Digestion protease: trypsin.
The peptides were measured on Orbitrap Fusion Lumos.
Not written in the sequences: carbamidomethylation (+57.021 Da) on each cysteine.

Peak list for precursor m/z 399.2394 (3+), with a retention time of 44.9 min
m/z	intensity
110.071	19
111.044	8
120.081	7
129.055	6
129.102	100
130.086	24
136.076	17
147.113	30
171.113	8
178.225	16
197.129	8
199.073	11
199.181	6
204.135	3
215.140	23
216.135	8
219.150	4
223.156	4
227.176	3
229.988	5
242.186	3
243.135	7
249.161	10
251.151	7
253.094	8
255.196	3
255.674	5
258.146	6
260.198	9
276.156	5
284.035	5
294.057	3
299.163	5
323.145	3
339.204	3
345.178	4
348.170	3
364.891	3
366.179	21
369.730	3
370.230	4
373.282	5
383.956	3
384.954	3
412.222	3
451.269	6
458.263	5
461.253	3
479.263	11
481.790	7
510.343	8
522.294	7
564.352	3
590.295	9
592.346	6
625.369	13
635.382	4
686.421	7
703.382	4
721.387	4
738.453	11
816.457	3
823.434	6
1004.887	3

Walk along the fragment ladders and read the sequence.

At charge 3+, a precursor m/z of 399.2394 gives a neutral mass of 1194.696 Da.

Stepping through the y ions from the C-terminus, beginning from water plus a proton (19.018):
y1 147.113: +128.095 = K
y2 260.198: +113.085 = L/I
y3 373.282: +113.084 = L/I
y4 510.343: +137.061 = H
y5 625.369: +115.026 = D
y6 738.453: +113.084 = L/I
How far from the last y ion to MH+? 457.25 = residues not identified by this step

b ions in order from the N-terminus, measured from a proton (1.007):
b2 216.135: +215.128 = tentatively K + S, order unknown
b3 345.178: +129.043 = E
b4 458.263: +113.085 = L/I
b? 823.434: +365.171 = residues not identified by this step
From the last b ion up to MH+ less water: 354.26 = residues not identified by this step

Together the steps give <215.128>ELLDHLLK, with each open stretch written as its mass. I and L are not distinguished.

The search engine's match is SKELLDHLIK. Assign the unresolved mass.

215.128: SK, 215.127 by calculation
The peptide's calculated mass is 1194.697 Da.

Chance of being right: 99%
Fragment ions: 110.07 [H immonium], 129.10 [y1-H2O], 130.09 [y1-NH3], 147.11 [y1], 216.14 [b2], 242.19 [y2-H2O], 255.67 [y4++], 260.20 [y2], 345.18 [b3], 366.18 [internal LDH], 369.73 [y6++], 370.23 [y9+++], 373.28 [y3], 412.22 [b7++], 458.26 [b4], 479.26 [internal LLDH], 481.79 [y8-H2O++], 510.34 [y4], 625.37 [y5], 738.45 [y6], 823.43 [b7]